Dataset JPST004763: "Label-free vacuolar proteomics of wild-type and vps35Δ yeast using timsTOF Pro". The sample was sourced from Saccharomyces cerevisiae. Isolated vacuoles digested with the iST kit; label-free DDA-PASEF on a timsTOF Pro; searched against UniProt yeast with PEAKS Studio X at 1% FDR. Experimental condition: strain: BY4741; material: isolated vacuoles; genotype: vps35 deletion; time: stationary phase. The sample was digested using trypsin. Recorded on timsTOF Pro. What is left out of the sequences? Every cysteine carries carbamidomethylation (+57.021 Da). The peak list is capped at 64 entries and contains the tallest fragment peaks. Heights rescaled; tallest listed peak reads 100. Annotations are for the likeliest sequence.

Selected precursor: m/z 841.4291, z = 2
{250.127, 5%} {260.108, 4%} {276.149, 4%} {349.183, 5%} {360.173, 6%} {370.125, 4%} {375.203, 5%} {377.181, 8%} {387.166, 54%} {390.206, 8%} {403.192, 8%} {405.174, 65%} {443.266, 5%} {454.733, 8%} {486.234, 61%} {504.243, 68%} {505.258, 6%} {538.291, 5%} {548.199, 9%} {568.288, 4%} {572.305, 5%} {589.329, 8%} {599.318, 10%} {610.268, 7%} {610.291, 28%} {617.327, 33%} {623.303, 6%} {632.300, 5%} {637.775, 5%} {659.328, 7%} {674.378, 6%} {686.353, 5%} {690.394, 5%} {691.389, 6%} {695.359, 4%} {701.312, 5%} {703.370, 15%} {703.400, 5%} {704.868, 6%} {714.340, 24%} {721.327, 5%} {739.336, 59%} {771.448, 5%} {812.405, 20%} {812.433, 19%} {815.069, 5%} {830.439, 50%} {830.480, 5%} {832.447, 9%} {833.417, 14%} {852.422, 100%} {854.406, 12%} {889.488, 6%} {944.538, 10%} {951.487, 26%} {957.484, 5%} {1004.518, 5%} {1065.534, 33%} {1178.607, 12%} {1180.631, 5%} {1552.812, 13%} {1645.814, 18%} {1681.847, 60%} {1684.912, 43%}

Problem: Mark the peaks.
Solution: 349.183 [y3 +SSR] | 610.291 [y5 +FN] | 739.336 [y6 +E] | 852.422 [y7 +L] | 951.487 [y8 +V] | 1065.534 [y9 +N] | 1178.607 [y10 +L] | 703.370 [y12++ +QV] | 1552.812 [y13 +F] | 405.174 [b3 +EFQ] | 504.243 [b4 +V] | 617.327 [b5 +L] | 830.439 [b7 +NV] | 721.327 [y6-H2O] | 387.166 [b3-H2O] | 486.234 [b4-H2O] | 599.318 [b5-H2O] | 714.340 [b6-NH3] | 812.433 [b7-H2O] | 377.181 [a3] | 589.329 [a5] | 1681.847 [p] | 375.203 [internal FQV]

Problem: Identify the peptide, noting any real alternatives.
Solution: EFQVLNVLEFNSSR
Estimated probability: 99%

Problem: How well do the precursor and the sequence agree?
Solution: A theoretical m/z of 841.4308 puts the error at -2.1 ppm.